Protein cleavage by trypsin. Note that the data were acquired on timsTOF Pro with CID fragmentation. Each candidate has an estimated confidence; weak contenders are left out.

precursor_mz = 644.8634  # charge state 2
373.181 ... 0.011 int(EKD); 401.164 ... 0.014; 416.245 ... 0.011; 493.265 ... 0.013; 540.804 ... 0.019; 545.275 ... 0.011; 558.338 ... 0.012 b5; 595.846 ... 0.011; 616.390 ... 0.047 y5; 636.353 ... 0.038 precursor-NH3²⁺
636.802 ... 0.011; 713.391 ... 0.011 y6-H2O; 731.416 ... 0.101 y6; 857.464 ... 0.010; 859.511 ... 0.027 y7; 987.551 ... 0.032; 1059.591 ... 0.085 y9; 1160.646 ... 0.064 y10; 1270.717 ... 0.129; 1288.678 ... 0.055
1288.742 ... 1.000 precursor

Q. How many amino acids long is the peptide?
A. 11 residues long.

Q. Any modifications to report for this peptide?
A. None to report.

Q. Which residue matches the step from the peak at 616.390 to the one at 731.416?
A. The gap is 115.026, which matches aspartate (D), residue mass 115.027.

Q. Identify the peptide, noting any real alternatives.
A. KTAEKDLSIQR, high

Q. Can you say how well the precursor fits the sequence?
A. The calculated m/z is 644.8646, so the error is -1.9 ppm.

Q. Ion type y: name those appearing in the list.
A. y5, y6, y7, y9 and y10.

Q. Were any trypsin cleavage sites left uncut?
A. Count: 2. Location: after K1 and K5.

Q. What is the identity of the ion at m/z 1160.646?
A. m/z 1160.646 corresponds to y10, i.e. the last 10 residues (TAEKDLSIQR), charge 1+.